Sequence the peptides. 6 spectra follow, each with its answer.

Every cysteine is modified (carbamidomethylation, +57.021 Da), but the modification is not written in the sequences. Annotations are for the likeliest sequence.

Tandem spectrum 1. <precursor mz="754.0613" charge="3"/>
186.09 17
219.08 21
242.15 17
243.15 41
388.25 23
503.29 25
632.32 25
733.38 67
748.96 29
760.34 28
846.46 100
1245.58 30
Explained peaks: y(8) 846.46, y(7) 733.38, b(7) 760.34, y(5) 503.29, y(6) 632.32, y(4) 388.25, b(2) 219.08, AGL internal 242.15, GQ internal 186.09
Peptide: AM[+15.9949]LEDIAVLTGGQVITEDAGLK
How sure: probable
Error: -2.1 ppm

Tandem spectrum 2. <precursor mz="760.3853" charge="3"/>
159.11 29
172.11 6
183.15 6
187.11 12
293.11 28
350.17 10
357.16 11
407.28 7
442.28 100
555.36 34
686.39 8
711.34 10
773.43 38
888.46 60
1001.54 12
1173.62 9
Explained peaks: y(4) 442.28, y(8) 888.46, y(7) 773.43, y(5) 555.36, a(2) 159.11, YE internal 293.11, b(2) 187.11, y(9) 1001.54, PMQ internal 357.16, b(3) 350.17, y(11) 1173.62, y(6) 686.39
Peptide: SVYEPMQTGITAIDSMIPIGR
How sure: probable
Error: +0.1 ppm

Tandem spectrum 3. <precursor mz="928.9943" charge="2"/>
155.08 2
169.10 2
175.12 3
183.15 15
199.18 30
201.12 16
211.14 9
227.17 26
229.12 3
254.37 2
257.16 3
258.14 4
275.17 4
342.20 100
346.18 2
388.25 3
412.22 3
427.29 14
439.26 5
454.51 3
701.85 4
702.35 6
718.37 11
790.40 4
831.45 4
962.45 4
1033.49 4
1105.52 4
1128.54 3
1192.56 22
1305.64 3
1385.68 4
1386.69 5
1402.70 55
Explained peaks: b(3) 342.20, y(12) 1402.70, a(2) 199.18, b(2) 227.17, y(10) 1192.56, IS internal 201.12, IP-CO internal 183.15, y(6) 718.37, IP internal 211.14, y(12)-NH3 13C 1386.69, IDIP internal 439.26, y(2) 275.17, y(12)-NH3 1385.68, y(7) 831.45, y(2)-NH3 258.14, y(9) 1105.52, y(12)++ 701.85, y(11) 1305.64, ID internal 229.12, y(2)-H2O 257.16, PISN internal 412.22, y(3) 388.25
Peptide: LIDIPISNCINSEIQK
How sure: secure
Error: +1.5 ppm

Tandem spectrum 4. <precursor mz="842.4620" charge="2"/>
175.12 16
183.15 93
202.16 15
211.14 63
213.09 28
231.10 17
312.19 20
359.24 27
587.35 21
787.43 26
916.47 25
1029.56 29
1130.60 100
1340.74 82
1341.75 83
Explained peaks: y(10) 1130.60, IP-CO internal 183.15, y(12) 13C 1341.75, y(12) 1340.74, IP internal 211.14, y(9) 1029.56, b(2)-H2O 213.09, y(3) 359.24, y(7) 787.43, y(8) 916.47, y(5) 587.35, TIP internal 312.19, b(2) 231.10, y(1) 175.12
Peptide: ETIPITLEEAIDLAR
How sure: secure
Error: +0.2 ppm

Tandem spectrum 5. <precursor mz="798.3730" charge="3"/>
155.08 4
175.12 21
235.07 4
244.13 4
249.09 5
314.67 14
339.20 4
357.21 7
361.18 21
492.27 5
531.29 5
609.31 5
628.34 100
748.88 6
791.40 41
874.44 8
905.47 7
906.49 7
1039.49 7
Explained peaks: y(6) 628.34, y(7) 791.40, y(3) 361.18, y(1) 175.12, y(6)++ 314.67, y(8)-CH4SO 874.44, b(3) 357.21, y(9) 1039.49, b(8) 905.47, TM[+15.9949] internal 249.09, y(5) 531.29, b(2) 244.13, b(3)-H2O 339.20, M[+15.9949]S internal 235.07, PG internal 155.08
Peptide: KDLYANTVM[+15.9949]SGGTTM[+15.9949]YPGIADR
How sure: probable
Error: -2.8 ppm

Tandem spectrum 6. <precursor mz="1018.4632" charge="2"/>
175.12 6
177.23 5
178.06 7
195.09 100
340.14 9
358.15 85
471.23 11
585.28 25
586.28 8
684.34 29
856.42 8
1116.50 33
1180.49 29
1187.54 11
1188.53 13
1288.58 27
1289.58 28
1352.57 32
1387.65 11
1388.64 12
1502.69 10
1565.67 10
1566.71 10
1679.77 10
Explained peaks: b(2) 195.09, b(3) 358.15, y(11) 1352.57, b(6) 684.34, y(9) 1180.49, y(11)-CH4SO 13C 1289.58, y(11)-CH4SO 1288.58, b(5) 585.28, b(4) 471.23, y(12)-CH4SO 1387.65, y(13) 1565.67, b(3)-H2O 340.14, b(8) 856.42, y(1) 175.12
Peptide: GHYLNVTAPTCEEM[+15.9949]LER
How sure: probable
Error: -1.0 ppm

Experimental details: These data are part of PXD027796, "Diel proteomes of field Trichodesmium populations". Digested with trypsin. The spectra were recorded on Q Exactive HF.